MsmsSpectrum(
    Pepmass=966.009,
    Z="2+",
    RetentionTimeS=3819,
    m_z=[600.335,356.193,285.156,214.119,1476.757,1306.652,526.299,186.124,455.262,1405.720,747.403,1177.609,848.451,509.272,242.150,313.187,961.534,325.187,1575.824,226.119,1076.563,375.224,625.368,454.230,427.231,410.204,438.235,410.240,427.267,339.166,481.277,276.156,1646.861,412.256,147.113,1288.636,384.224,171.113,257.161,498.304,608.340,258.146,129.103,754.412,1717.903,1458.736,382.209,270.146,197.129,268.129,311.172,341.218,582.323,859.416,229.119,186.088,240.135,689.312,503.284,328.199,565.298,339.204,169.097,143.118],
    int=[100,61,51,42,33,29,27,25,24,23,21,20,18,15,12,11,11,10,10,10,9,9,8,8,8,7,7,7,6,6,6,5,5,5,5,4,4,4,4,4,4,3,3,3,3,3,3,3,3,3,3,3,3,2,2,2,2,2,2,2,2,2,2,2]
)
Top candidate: NVAAVAVETDITFPQVEK
Probability: 0.99
Chemical formula: C86H139N21O29
Intensity explained: 91%
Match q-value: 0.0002
Order taken from the database: N1-V2
What each peak is: 600.335 y5, 356.193 b4, 285.156 b3, 214.119 b2, 1476.757 y13, 1306.652 y11, 526.299 b6, 186.124 a2, 455.262 b5, 1405.720 y12, 747.403 y6, 1177.609 y10, 848.451 y7, 509.272 b6-NH3, 242.150 internal-VAA, 313.187 internal-AAVA, 961.534 y8, 325.187 internal-PQV, 1575.824 y14, 226.119 internal-PQ, 1076.563 y9, 375.224 y3, 625.368 b7, 454.230 internal-PQVE, 438.235 b5-NH3, 427.267 a5, 339.166 b4-NH3, 276.156 y2, 1646.861 y15, 147.113 y1, 1288.636 y11-H2O, 171.113 internal-VA, 257.161 a3, 498.304 a6, 608.340 b7-NH3, 258.146 y2-H2O, 129.103 y1-H2O, 754.412 b8, 1717.903 y16, 1458.736 y13-H2O, 268.129 b3-NH3, 341.218 internal-VAAV, 582.323 y5-H2O, 229.119 internal-VE, 503.284 y4, 328.199 a4, 143.118 internal-VA-CO

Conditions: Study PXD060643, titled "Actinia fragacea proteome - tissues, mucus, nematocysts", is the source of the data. The sample was prepared from Actinia fragacea. Conditions of this sample: extract: SDT buffer protein extract, trypsin digest. Cleaved with trypsin. MS2 spectra: HCD, acquired on Q Exactive HF.